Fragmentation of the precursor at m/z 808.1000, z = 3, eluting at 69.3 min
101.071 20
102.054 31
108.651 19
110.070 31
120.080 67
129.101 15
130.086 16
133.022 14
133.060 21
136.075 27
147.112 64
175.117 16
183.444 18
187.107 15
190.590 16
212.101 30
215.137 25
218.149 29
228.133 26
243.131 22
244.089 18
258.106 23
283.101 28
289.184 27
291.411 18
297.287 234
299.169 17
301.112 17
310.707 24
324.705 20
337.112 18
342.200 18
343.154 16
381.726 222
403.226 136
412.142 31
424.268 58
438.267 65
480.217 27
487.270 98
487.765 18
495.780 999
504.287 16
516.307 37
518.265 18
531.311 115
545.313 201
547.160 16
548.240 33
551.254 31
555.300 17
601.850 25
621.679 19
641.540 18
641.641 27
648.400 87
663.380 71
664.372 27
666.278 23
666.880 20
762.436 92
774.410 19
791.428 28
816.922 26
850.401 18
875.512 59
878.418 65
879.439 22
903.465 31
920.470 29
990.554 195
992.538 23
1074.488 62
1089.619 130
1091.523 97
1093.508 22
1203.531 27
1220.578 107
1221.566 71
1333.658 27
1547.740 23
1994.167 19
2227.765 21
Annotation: 147.112 y1 +K; 218.149 y2 +A; 289.184 y3 +A; 403.226 y4 +N; 516.307 y5 +I; 663.380 y6 +F; 791.428 y7 +Q; 920.470 y8 +E; 1091.523 y10 +GN; 1220.578 y11 +E; 1333.658 y12 +L; 990.554 b8; 495.780 b8(2+); 1089.619 b9 +V; 545.313 b9(2+); 601.850 b10(2+) +L; 129.101 y1-H2O; 130.086 y1-NH3; 774.410 y7-NH3; 903.465 y8-NH3; 1203.531 y11-NH3; 487.270 b8-NH3(2+); 215.137 LE-CO internal; 228.133 NI internal; 243.131 LE internal; 244.089 NE internal; 258.106 EQ internal; 283.101 EGN-H2O internal; 299.169 INA internal; 301.112 EGN internal; 342.200 VLE internal; 101.071 Imm-Q; 102.054 Imm-E; 110.070 Imm-H; 120.080 Imm-F
Proposed peptide: [+42.0106]-RLGEHNIKVLEGNEQFINAAK, probability 0.99
Modified residues: acetylation on the N-terminus
Intensity explained: 59%
Cleavages seen: 12 of 20
Neutral mass: 2421.278 Da
Residues whose order the peaks leave open: R1-K8, G12-N13

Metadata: Sample origin: Homo sapiens. Fragment ions were generated by HCD.